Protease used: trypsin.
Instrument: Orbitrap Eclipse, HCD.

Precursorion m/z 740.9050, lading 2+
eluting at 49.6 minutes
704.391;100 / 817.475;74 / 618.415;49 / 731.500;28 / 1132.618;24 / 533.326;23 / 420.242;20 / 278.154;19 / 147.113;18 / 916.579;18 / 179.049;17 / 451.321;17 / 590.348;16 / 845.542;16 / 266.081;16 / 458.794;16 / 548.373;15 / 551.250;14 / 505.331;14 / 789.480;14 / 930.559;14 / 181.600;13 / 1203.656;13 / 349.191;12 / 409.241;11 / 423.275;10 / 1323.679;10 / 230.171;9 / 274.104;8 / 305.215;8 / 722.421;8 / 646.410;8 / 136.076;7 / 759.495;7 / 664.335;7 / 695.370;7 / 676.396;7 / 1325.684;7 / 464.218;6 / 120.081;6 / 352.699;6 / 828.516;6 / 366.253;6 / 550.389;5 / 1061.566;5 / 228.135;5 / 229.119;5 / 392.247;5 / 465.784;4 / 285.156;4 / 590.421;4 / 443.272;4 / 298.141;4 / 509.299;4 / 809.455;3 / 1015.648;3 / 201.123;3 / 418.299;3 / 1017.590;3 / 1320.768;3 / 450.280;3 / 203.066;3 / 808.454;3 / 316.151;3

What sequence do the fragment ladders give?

Converting the precursor at m/z 740.9050 (2+) to neutral mass gives 1479.795 Da.

b series, N-terminal end first, starting from the mass of a proton (1.007):
b1 392.247: +391.240 = S with the terminal +304.21
b2 505.331: +113.084 = L/I
b3 618.415: +113.084 = L/I
b4 731.500: +113.085 = L/I
b5 845.542: +114.042 = N
b6 916.579: +71.037 = A
b7 1015.648: +99.069 = V
Beyond the last b ion, up to the whole peptide (MH+, less water): 447.14 = an unread stretch

The steps fix (+304.21)-SLLLNAV[gap 447.14], where a mass stands for residues that they leave open. Read L as L or I.

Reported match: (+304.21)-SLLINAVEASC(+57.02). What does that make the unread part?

EASC(+57.02) weighs 447.142, for the gap of 447.14.
Total: 1479.793 Da calculated, 1479.795 Da from the precursor.

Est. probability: 99%
Explained peaks:
b3: 618.415
b4: 731.500
b6: 916.579
y1: 179.049
b5: 845.542
y2: 266.081
b2: 505.331
intact tag: 305.215
b5-17: 828.516
b1: 392.247
int. NAV: 285.156
a3: 590.421
b7: 1015.648